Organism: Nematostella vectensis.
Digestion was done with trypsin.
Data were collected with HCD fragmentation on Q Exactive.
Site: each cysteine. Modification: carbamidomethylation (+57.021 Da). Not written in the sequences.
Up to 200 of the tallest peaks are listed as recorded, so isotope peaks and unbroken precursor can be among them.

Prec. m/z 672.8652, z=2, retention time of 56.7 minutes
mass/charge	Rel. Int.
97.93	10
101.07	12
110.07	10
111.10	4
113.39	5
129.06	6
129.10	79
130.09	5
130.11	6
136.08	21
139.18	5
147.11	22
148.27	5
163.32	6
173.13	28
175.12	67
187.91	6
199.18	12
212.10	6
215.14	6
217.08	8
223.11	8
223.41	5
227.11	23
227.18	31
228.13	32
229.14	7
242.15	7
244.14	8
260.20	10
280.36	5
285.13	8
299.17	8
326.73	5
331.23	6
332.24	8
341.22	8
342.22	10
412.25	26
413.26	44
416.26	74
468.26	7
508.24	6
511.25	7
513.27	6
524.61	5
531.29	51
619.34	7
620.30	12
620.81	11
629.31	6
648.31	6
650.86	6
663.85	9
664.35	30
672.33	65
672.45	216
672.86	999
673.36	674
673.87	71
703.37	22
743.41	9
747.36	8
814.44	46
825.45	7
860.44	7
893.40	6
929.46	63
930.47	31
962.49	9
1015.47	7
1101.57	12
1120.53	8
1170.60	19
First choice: SRLQITDDLQR
Certainty: 0.99
Calculated monoisotopic mass: 1343.7157 Da
Precursor error: +0.1 ppm
Taxon: Nematostella vectensis
Neutral mass: 1343.716 Da
Fragment annotation: y1 at 175.12; y3 at 416.26; y4 at 531.29; y6 at 747.36; y7 at 860.44; y9 at 1101.57; b2 at 244.14; b7 at 814.44; b8 at 929.46; b10 at 1170.60; b2-NH3 at 227.11; b4-NH3 at 468.26; b9-NH3^2+ at 513.27; precursor-H2O^2+ at 663.85; precursor-NH3^2+ at 664.35; precursor^2+ at 672.86; int(IT) at 215.14; int(TD) at 217.08; int(LQ) at 242.15; Imm-Q at 101.07; precursor^2+ 13C at 673.36; b8 13C at 930.47